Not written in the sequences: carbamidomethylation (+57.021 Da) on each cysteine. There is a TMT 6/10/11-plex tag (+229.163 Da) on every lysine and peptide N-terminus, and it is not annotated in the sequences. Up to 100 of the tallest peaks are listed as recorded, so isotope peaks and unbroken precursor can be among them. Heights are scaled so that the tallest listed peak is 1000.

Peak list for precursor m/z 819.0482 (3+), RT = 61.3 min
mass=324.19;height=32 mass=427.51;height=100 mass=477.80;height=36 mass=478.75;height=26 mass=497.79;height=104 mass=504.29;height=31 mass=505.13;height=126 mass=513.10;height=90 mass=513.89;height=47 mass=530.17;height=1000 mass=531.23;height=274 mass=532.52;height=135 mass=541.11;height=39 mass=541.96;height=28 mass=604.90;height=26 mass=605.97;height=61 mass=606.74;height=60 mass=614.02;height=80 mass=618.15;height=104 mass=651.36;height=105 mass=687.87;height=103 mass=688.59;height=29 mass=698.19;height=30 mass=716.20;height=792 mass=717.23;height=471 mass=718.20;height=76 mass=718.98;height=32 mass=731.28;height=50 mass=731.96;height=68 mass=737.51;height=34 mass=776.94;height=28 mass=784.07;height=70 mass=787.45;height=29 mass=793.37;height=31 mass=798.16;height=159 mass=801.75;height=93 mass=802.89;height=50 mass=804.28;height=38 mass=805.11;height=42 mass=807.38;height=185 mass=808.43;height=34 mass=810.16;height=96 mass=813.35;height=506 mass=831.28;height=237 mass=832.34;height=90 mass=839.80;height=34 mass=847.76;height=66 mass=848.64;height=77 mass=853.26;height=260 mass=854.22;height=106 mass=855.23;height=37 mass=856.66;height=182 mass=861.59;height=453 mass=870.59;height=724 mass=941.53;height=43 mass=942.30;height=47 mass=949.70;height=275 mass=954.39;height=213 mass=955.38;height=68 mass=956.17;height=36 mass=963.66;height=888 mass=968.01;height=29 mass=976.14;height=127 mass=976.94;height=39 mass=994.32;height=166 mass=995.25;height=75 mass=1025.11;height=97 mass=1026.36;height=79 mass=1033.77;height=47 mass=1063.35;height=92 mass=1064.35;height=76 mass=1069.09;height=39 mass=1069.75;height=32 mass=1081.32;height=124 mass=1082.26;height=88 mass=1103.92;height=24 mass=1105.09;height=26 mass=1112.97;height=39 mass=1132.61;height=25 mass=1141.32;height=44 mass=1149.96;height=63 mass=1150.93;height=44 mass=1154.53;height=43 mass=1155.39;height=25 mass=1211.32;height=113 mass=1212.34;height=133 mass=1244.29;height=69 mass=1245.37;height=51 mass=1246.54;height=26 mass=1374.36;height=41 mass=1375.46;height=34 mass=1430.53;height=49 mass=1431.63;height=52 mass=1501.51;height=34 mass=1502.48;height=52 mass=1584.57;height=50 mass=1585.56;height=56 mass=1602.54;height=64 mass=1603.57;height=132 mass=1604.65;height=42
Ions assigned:
530.17: y5
716.20: y6 +W
853.26: y7 +H
954.39: y8 +T
1154.53: y10 +EA
1211.32: y11 +G
687.87: y12 2+ +Y
731.28: y13 2+ +S
976.14: y17 2+
505.13: b2 +CD
618.15: b3 +L
831.28: b5 +VN
994.32: b6 +Y
497.79: b6 2+
1081.32: b7 +S
651.36: b9 2+ +YG
1430.53: b10 +E
1501.51: b11 +A
1602.54: b12 +T
801.75: b12 2+
870.59: b13 2+ +H
963.66: b14 2+ +W
698.19: y6-H2O
1063.35: b7-H2O
1584.57: b12-H2O
1585.56: b12-NH3
513.10: y9 2+ or y5-NH3
531.23: y5 iso1
832.34: b5 iso1
854.22: y7 iso1
955.38: y8 iso1
995.25: b6 iso1
1082.26: b7 iso1
1155.39: y10 iso1
1431.63: b10 iso1
Candidate peptides:
  CDLVNYSYGEATHWPNSGR (0.99)
Elemental formula: C104[13C]4H156N29[15N]O34S | Share of listed intensity explained: 56% | Cleavages seen: 12 of 18 | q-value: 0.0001 | Protein: Tripeptidyl-peptidase 2 (Tpp2, Q64514) | Residues: 322-340 | Organism: Mus musculus | Order taken from the database: C1-D2, V4-N5, P15-R19

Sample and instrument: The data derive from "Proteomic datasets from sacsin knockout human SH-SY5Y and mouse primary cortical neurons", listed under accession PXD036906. Sample organism: Mus musculus. Digestion: trypsin. Fragmentation technique: CID. Fragment tolerance: 0.5 m/z.